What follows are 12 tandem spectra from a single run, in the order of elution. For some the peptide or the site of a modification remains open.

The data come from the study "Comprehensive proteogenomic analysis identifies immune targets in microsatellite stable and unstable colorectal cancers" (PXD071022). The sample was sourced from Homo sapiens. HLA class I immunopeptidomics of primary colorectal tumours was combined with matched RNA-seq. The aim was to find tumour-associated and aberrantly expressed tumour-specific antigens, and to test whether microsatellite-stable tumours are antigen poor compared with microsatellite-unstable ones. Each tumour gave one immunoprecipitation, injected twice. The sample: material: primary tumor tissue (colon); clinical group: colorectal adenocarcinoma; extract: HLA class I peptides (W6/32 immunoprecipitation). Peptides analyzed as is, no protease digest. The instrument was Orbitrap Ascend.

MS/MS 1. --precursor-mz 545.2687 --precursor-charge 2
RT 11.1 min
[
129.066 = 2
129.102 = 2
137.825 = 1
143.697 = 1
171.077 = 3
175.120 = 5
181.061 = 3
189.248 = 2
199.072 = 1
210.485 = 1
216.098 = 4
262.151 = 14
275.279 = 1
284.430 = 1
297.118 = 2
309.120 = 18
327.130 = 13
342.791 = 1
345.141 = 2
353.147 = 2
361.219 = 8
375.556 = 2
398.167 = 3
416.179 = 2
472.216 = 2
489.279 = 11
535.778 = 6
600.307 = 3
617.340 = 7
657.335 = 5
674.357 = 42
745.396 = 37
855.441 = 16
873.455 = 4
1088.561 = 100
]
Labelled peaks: 175.120 y1 | 262.151 y2 | 361.219 y3 | 489.279 y4 | 617.340 y5 | 674.357 y6 | 745.396 y7 | 873.455 y8 | 345.141 b3 | 416.179 b4 | 600.307 y5-NH3 | 657.335 y6-NH3 | 855.441 y8-H2O | 199.072 b2-H2O | 327.130 b3-H2O | 398.167 b4-H2O | 129.066 internal AG | 216.098 internal SQ
Putative peptide: ESQAGQQVSR (high, 99%)
Calculated mass: 1088.5210 Da | Precursor error: +1.6 ppm | Matched intensity: 55% | Bonds covered: 8 of 9

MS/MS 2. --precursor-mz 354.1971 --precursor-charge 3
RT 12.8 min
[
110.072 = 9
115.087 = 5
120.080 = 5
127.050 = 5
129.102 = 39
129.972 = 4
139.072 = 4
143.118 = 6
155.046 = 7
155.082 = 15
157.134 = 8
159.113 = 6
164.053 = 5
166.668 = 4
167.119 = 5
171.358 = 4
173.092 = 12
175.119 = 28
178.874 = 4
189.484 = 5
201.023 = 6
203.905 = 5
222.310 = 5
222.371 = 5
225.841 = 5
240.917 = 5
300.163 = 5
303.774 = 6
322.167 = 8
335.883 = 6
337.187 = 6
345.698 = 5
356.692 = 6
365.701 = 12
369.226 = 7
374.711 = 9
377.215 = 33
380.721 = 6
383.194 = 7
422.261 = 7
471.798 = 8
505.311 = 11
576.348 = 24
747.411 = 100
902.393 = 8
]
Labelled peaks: 175.119 y1 | 377.215 y3 | 505.311 y4 | 576.348 y5 | 345.698 y6^2 | 747.411 y7 | 337.187 y6-NH3^2 | 173.092 a2
Putative peptide: EAIGNAKTTR (high, 99%)
Calculated mass: 1059.5673 Da | Precursor error: +2.1 ppm | Matched intensity: 45% | Bonds covered: 6 of 9

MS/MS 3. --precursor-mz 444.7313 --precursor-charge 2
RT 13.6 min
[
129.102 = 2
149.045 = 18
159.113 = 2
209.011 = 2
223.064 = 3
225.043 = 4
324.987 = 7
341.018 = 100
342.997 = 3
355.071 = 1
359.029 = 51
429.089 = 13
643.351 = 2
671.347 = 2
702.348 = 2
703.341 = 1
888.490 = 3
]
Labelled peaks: 702.348 y7 | 159.113 a2
Putative peptide: SVGPSASQR (low, 60%); or something else (low, 40%)

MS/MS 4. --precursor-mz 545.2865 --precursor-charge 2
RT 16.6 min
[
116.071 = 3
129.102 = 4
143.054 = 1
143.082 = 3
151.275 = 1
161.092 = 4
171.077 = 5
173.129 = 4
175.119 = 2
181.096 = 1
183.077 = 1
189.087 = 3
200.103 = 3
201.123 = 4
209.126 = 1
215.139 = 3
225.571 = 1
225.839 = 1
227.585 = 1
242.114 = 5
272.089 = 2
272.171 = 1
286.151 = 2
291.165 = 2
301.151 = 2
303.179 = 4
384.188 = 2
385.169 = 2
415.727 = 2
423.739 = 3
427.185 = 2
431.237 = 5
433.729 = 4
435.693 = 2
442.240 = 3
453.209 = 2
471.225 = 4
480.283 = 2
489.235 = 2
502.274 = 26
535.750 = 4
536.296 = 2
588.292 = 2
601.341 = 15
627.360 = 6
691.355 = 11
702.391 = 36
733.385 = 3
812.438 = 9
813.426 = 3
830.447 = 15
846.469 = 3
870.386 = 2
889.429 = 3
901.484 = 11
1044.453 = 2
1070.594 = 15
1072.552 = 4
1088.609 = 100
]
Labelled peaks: 175.119 y1 | 303.179 y2 | 431.237 y3 | 502.274 y4 | 601.341 y5 | 702.391 y6 | 830.447 y7 | 415.727 y7^2 | 901.484 y8 | 189.087 b2 | 489.235 b5 | 286.151 y2-NH3 | 812.438 y7-H2O | 813.426 y7-NH3 | 442.240 y8-H2O^2 | 171.077 b2-H2O | 242.114 b3-H2O | 471.225 b5-H2O | 161.092 a2 | 173.129 internal TV-CO | 200.103 internal AQ | 201.123 internal TV | 301.151 internal TAQ
Putative peptide: STAQTVAQQR (high, 99%)
Calculated mass: 1088.5574 Da | Precursor error: +0.9 ppm | Matched intensity: 45% | Bonds covered: 8 of 9

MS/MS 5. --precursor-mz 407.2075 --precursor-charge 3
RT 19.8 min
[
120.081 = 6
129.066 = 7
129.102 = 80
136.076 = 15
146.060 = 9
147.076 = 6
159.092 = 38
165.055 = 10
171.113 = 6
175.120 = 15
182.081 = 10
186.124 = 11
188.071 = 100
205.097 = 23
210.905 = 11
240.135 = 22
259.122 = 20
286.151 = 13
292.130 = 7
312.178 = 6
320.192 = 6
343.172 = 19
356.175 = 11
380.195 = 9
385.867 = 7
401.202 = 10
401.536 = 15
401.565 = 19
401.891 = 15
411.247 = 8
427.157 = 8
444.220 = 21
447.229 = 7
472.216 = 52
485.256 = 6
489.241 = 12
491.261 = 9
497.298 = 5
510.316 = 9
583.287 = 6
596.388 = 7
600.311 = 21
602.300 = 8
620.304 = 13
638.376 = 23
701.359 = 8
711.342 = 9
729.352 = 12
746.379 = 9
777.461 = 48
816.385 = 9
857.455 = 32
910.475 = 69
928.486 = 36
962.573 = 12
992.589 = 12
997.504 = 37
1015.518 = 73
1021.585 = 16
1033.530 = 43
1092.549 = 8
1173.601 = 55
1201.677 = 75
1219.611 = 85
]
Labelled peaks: 205.097 y1 | 292.130 y2 | 491.261 y4 | 620.304 y5 | 286.151 b2 | 343.172 b3 | 472.216 b4 | 600.311 b5 | 729.352 b6 | 857.455 b7 | 928.486 b8 | 1015.518 b9 | 602.300 y5-H2O | 583.287 b5-NH3 | 711.342 b6-H2O | 356.175 b6-H2O^2 | 910.475 b8-H2O | 997.504 b9-H2O | 444.220 a4 | 701.359 a6 | 401.202 parent-H2O^3 | 401.536 parent-NH3^3 | 1219.611 parent | 159.092 imm(W)
Putative peptide: REGEKEKASW (high, 99%)
Calculated mass: 1218.5993 Da | Precursor error: +1.1 ppm | Matched intensity: 45% | Bonds covered: 8 of 9

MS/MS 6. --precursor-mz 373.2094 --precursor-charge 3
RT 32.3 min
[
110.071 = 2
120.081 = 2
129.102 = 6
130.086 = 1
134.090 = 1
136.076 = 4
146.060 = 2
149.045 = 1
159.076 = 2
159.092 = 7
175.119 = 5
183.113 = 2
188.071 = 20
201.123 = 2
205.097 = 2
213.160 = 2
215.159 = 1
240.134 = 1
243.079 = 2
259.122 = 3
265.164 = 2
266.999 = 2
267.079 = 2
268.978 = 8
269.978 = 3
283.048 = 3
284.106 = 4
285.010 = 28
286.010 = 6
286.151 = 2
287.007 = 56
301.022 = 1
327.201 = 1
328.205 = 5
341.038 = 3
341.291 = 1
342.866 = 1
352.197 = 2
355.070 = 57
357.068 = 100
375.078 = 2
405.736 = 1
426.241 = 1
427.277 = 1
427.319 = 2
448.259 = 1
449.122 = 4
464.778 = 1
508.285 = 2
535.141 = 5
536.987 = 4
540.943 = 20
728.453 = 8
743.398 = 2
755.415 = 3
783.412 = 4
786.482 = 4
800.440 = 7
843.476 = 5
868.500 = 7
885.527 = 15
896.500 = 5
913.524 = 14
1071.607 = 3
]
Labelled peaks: 205.097 y1 | 286.151 b2 | 800.440 b7 | 913.524 b8 | 783.412 b7-NH3 | 896.500 b8-NH3 | 448.259 b8-H2O^2 | 885.527 a8 | 159.092 imm(W)
Putative peptide: REKKSGNLW (fairly high, 90%)
Calculated mass: 1116.6040 Da | Precursor error: +2.1 ppm | Matched intensity: 12% | Bonds covered: 3 of 8

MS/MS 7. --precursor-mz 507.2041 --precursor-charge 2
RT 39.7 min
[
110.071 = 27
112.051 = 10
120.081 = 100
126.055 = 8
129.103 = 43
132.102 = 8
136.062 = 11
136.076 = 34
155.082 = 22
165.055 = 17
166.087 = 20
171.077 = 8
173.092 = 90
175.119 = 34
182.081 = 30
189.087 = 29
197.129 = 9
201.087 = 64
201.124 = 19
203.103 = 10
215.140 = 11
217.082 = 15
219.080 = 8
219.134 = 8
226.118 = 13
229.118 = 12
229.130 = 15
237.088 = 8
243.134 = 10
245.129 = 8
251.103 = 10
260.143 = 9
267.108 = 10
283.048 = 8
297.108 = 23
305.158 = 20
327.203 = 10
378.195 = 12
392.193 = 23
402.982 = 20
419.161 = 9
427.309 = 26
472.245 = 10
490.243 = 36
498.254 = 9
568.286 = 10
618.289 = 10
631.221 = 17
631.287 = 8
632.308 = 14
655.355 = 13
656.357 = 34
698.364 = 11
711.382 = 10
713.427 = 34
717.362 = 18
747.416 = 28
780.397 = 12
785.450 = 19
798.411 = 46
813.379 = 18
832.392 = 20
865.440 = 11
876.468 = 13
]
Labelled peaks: 166.087 y1 | 201.087 b2 | 419.161 b4 | 173.092 a2 | 120.081 imm(F)
Putative peptide: AEMSSNNNF (fairly high, 90%)
Calculated mass: 1012.3920 Da | Precursor error: +1.6 ppm | Matched intensity: 22% | Bonds covered: 3 of 8

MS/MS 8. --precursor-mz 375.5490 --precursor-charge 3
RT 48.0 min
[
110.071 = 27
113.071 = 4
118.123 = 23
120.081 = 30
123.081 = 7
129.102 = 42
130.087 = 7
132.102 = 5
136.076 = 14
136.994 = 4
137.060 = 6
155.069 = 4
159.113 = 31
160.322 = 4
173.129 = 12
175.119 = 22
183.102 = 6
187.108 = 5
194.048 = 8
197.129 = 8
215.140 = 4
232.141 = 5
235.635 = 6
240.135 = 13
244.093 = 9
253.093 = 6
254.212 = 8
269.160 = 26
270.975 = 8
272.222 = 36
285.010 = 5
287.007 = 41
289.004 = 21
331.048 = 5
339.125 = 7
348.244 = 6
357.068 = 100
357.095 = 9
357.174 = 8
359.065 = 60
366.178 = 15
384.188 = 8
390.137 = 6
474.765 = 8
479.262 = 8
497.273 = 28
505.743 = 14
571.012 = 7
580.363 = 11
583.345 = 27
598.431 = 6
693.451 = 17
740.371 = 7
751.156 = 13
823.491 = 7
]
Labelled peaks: 132.102 y1 | 269.160 y2 | 384.188 y3 | 497.273 y4 | 366.178 y3-H2O | 479.262 y4-H2O | 240.135 b2-H2O | 110.071 imm(H)
Putative peptide: KEKEILDHL (high, 99%)
Calculated mass: 1123.6237 Da | Precursor error: +1.3 ppm | Matched intensity: 16% | Bonds covered: 4 of 8

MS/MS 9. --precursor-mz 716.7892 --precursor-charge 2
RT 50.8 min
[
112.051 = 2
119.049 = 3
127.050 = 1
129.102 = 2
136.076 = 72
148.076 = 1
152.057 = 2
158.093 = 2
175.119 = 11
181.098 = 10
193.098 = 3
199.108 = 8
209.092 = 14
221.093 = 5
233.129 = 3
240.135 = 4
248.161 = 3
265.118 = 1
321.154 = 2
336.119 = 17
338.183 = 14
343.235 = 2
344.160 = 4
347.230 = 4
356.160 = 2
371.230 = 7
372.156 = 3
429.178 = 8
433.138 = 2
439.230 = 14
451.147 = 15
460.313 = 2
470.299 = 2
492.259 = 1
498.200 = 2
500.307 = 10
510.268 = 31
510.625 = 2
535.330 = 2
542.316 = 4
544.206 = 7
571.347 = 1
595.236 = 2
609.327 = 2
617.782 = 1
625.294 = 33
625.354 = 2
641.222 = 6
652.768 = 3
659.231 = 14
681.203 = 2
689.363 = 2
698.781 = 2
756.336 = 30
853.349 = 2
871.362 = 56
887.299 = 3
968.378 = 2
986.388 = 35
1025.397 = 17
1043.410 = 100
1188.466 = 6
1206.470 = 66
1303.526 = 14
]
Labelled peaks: 175.119 y1 | 338.183 y2 | 439.230 y3 | 510.268 y4 | 625.294 y5 | 756.336 y6 | 871.362 y7 | 986.388 y8 | 1043.410 y9 | 1206.470 y10 | 1303.526 y11 | 158.093 y1-NH3 | 321.154 y2-NH3 | 492.259 y4-H2O | 853.349 y7-H2O | 968.378 y8-H2O | 1025.397 y9-H2O | 1188.466 y10-H2O | 209.092 b2-H2O | 372.156 b3-H2O | 429.178 b4-H2O | 544.206 b5-H2O | 659.231 b6-H2O | 199.108 a2 | 193.098 internal YG-CO | 221.093 internal YG | 265.118 internal TY | 336.119 internal YGD | 433.138 internal DMDA | 451.147 internal YGDD | 136.076 imm(Y)
Putative peptide: EPYGDDMDATYR (high, 99%)
Calculated mass: 1431.5613 Da | Precursor error: +1.8 ppm | Matched intensity: 86% | Bonds covered: 11 of 11

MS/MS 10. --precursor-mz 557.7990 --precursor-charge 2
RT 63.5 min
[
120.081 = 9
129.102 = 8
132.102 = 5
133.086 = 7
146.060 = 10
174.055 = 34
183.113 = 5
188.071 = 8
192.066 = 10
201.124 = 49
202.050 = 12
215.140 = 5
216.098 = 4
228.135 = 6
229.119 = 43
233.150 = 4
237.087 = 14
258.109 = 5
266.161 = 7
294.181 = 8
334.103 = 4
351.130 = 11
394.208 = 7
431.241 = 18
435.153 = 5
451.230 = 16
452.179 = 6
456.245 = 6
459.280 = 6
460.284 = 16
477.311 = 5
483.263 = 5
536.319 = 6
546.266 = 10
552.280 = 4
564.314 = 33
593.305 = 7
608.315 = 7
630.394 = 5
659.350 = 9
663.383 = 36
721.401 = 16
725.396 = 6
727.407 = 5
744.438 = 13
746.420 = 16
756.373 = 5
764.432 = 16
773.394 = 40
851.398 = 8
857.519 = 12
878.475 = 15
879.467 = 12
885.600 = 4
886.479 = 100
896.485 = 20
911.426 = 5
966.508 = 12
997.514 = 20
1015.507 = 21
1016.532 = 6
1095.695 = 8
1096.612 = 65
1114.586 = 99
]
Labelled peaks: 294.181 y2 | 431.241 y3 | 546.266 y4 | 659.350 y5 | 773.394 y6 | 886.479 y7 | 229.119 b2 | 456.245 b4 | 756.373 y6-NH3 | 997.514 y8-H2O | 201.124 a2 | 1114.586 parent | 120.081 imm(F)
Putative peptide: VEINIDHKF (high, 99%)
Calculated mass: 1113.5819 Da | Precursor error: +1.4 ppm | Matched intensity: 42% | Bonds covered: 6 of 8

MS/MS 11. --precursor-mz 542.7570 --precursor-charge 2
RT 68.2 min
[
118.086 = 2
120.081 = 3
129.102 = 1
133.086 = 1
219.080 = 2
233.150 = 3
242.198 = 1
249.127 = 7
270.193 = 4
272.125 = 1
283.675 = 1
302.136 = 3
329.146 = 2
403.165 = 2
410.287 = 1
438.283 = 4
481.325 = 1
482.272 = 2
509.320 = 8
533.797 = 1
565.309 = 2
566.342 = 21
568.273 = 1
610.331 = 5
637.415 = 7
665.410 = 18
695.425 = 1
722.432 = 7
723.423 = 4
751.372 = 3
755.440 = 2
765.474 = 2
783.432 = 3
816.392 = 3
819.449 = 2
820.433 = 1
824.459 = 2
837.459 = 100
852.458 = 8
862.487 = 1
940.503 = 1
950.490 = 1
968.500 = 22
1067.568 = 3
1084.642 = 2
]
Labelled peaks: 565.309 y5 | 751.372 y7 | 120.081 imm(F)
Putative peptide: EGFGEGVSFR (low, 60%); or something else (low, 40%)
Probably mixed in: RLPAAGVGDMV [z=2] - 118.086 y1 | 249.127 y2 | 270.193 b2 | 438.283 b4 | 509.320 b5 | 566.342 b6 | 665.410 b7 | 722.432 b8 | 816.392 y9 | 837.459 b9 | 968.500 b10

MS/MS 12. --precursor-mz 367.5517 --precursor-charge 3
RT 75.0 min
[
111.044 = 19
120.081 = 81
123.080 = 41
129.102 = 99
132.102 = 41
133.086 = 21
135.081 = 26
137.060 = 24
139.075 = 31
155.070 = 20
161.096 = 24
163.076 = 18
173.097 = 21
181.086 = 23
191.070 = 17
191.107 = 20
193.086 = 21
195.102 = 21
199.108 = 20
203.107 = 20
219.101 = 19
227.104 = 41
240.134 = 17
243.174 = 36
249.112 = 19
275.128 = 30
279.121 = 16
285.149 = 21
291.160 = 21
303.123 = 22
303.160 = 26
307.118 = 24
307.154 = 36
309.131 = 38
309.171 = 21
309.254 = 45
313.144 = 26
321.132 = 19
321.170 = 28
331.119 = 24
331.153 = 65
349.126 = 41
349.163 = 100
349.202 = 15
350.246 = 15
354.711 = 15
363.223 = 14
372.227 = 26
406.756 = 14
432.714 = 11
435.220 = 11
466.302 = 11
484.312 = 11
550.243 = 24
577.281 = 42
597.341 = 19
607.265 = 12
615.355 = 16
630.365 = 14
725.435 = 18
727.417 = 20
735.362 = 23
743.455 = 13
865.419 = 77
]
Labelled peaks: 132.102 y1 | 630.365 b5 | 743.455 b6 | 372.227 b6^2 | 725.435 b6-H2O | 363.223 b6-H2O^2
Putative peptide: KMLEKLPEL (fairly high, 90%)
Calculated mass: 1099.6311 Da | Precursor error: +2.0 ppm | Matched intensity: 7% | Bonds covered: 3 of 8